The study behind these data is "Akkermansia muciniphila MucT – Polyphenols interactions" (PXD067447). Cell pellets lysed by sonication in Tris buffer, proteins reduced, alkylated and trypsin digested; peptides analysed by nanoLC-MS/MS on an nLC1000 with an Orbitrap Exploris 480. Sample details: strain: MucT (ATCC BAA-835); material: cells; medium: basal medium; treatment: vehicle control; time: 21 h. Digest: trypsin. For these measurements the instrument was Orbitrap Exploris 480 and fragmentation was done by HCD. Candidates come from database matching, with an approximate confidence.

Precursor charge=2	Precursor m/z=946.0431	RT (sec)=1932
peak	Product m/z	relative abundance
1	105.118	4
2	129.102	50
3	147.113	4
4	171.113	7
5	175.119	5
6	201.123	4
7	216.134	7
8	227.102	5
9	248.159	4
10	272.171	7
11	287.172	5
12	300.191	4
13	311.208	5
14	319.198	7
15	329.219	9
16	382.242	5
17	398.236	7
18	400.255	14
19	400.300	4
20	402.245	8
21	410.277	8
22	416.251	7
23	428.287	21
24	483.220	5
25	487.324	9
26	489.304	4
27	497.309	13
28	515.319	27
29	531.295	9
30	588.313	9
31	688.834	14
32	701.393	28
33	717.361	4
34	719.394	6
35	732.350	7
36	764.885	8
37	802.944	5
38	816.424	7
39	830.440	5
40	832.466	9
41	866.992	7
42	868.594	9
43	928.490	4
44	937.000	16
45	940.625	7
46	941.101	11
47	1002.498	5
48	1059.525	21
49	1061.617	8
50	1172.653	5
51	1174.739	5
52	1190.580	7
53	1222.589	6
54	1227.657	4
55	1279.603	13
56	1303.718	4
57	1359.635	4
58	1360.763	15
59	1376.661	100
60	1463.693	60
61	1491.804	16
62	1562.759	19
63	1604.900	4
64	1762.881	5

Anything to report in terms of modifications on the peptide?
The answer is no.

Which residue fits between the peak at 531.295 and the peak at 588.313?
Observed difference: 57.018. Matching residue: glycine (G). Residue mass: 57.021.

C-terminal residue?
K (lysine).

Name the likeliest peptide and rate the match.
{"SAKIMGEITKITEGIATK": "90%"}

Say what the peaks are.
129.102 = y1-H2O; 701.393 = y7-H2O; 1491.804 = y14; 1360.763 = y13; 400.255 = b4; 832.466 = y8; 588.313 = b6; 531.295 = b5; 1061.617 = y10; 319.198 = y3; 866.992 = y16^2; 719.394 = y7; 802.944 = y15^2; 1172.653 = b11; 287.172 = b3; 830.440 = b8; 382.242 = b4-H2O; 717.361 = b7; 1604.900 = y15; 147.113 = y1; 489.304 = y5; 248.159 = y2
Probably mixed in: KSIVSPGYGWDLGELNR/2 at m/z 945.98, with 175.119 = y1; 216.134 = b2; 329.219 = b3; 402.245 = y3; 428.287 = b4; 515.319 = b5; 816.424 = y7; 1002.498 = y8; 1059.525 = y9; 1190.580 = b11; 1222.589 = y10; 1279.603 = y11; 1376.661 = y12; 1463.693 = y13; 1562.759 = y14; 1762.881 = y16